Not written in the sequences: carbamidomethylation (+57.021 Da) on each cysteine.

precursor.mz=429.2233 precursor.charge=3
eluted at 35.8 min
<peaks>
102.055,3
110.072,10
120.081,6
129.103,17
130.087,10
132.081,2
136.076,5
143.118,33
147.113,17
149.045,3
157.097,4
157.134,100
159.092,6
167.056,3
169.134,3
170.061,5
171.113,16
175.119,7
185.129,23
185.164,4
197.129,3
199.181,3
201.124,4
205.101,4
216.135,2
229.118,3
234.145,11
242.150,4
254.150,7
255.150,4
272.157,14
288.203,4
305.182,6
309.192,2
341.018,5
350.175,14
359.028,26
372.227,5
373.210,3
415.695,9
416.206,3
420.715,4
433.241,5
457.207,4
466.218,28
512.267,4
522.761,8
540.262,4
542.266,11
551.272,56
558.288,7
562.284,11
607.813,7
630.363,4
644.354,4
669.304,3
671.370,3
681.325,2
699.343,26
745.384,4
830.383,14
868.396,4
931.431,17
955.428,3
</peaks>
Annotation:
y1 +K 147.113
y2 +S 234.145
y3 +A 305.182
y4 +Q 433.241
y5 +E 562.284
y6 +H 699.343
y6++ 350.175
y7 +M 830.383
y7++ 415.695
y8 +T 931.431
y8++ 466.218
y9++ +L 522.761
y10++ +G 551.272
y11++ +L 607.813
b2 +AL 185.129
b3 +G 242.150
y1-H2O 129.103
y1-NH3 130.087
y2-H2O 216.135
y6-H2O 681.325
y10-H2O++ 542.266
a2 157.134
int LG-CO 143.118
int LG 171.113
imm. E 102.055
imm. H 110.072
Sequence: ALGLTMHEQASK (confidence 99%)
PTMs: none
Monoisotopic mass: 1284.6496 Da
Share of listed intensity explained: 71%
Bonds covered: 11 of 11
Observed mass: 1284.648 Da
Order not fixed by the main ion series: none

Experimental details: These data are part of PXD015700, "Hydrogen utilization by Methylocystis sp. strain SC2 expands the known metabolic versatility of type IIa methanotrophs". The origin of the sample is Methylocystis hydrogenophila. Recorded for this sample: strain: SC2; material: cells. Proteins were proteolysed with trypsin. The instrument used was Q Exactive.